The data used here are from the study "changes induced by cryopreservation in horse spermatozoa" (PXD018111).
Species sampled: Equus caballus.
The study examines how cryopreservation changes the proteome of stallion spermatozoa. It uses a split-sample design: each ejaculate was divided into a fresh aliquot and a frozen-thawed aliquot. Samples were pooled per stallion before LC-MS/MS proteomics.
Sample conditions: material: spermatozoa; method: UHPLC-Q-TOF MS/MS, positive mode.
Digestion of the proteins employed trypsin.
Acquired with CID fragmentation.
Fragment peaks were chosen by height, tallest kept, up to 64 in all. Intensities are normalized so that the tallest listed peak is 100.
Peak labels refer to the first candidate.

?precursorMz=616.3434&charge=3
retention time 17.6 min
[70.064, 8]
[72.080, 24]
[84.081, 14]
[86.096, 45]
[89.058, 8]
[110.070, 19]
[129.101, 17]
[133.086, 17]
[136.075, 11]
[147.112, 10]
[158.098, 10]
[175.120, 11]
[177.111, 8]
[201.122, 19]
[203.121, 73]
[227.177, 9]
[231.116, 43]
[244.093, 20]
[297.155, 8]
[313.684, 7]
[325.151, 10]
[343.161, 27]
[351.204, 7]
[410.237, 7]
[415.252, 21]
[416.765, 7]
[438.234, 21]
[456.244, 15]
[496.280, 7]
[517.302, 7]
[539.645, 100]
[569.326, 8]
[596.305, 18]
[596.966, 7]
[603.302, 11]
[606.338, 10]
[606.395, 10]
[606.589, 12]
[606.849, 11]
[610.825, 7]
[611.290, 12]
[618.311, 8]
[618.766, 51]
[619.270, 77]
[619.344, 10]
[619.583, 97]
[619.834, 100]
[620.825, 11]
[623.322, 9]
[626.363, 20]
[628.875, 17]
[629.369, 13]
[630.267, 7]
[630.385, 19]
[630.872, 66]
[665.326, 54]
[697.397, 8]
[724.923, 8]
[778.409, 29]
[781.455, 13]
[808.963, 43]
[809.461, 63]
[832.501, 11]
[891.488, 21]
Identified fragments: 70.064 imm(P), 72.080 imm(V), 84.081 imm(K-17), 86.096 imm(L/I), 129.101 y1-18, 147.112 y1, 203.121 a2, 231.116 b2, 313.684 y5^2, 539.645 y15^3, 626.363 y5, 697.397 y6, 724.923 y13^2, 808.963 y15^2, 809.461 y15^2+i
Ranking:
1. MVPANTPVQVIAPPERK (confidence 0.90)
Theoretical neutral mass: 1846.0135 Da | Mass error: -2.8 ppm | Bond coverage: 5 of 16 | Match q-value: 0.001 | Protein: Actin related protein T3 (ACTRT3, A0A3Q2HJJ5) | Residues: 317-333 | Protein's organism: Equus caballus | Neutral mass: 1846.008 Da